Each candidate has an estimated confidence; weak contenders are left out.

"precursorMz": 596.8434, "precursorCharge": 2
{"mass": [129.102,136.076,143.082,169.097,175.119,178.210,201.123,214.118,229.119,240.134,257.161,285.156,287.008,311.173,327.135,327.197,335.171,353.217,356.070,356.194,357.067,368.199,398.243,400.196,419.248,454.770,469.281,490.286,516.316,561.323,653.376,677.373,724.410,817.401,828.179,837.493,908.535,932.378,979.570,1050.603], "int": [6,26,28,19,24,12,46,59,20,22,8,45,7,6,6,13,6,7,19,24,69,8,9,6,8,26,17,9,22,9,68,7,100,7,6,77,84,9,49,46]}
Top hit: AAAAALAHLVER (secure, 99%)
Monoisotopic mass: 1191.6724 Da | Precursor mass error: -0.1 ppm | Backbone bonds with an ion: 9 of 11 | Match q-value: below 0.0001 | Taxon: Trichoplusia ni | Precursor neutral mass: 1191.672 Da
Fragment annotation: b2+ 143.082, y1+ 175.119, int(VE-CO) 201.123, b3+ 214.118, int(VE) 229.119, a4+ 257.161, b4+ 285.156, b5+ 356.194, y7++ 419.248, y8++ 454.770, b6+ 469.281, y9++ 490.286, y4+ 516.316, y11++ 561.323, y5+ 653.376, b8+ 677.373, y6+ 724.410, y7+ 837.493, y8+ 908.535, y9+ 979.570, y10+ 1050.603

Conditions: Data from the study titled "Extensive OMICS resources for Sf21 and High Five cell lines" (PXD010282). Organisms in this study: Spodoptera frugiperda and Trichoplusia ni. Conditions of this sample: strain: High Five; material: cells; extract: tryptic peptides, high pH reversed-phase prefractionated; method: MaxQuant Andromeda peak list, HCD FTMS. Protease: trypsin. Fragment m/z values are singly charged equivalents where a charge could be assigned, and as recorded otherwise.